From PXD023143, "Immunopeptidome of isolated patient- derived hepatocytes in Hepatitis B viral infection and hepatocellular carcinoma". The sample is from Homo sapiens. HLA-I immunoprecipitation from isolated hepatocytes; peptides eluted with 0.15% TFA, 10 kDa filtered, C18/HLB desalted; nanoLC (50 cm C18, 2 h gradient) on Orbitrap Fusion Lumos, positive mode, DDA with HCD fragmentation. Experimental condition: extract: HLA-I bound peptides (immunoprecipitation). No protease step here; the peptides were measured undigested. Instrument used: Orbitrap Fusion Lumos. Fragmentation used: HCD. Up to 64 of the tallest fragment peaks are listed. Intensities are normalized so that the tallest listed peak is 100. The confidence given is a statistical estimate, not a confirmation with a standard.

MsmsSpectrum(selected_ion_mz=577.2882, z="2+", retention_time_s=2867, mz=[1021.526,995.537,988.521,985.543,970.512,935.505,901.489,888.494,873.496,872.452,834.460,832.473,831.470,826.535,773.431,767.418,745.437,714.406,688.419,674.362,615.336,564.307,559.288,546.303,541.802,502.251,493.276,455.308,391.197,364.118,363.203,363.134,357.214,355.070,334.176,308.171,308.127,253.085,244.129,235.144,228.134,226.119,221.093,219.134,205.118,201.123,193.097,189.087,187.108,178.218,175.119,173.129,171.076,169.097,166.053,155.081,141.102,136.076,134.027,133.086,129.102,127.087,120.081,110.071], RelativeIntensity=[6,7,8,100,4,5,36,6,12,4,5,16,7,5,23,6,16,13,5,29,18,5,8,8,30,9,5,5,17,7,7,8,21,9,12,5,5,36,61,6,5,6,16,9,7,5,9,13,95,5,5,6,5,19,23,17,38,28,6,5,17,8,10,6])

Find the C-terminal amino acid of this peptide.
The residue is methionine (M).

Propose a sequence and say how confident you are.
  ERFLQVQSM(+15.99) (0.99)

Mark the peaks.
120.081 is imm F; 166.053 is y1; 189.087 is y2-CH4SO; 253.085 is y2; 363.134 is y3-H2O; 364.118 is y3-NH3; 546.303 is b4; 674.362 is b5; 745.437 is a6; 773.431 is b6; 873.496 is a7; 901.489 is b7; 970.512 is b8-H2O; 988.521 is b8

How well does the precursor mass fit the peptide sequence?
+1.8 ppm, based on a calculated m/z of 577.2871.

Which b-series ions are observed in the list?
b4, b5, b6, b7 and b8.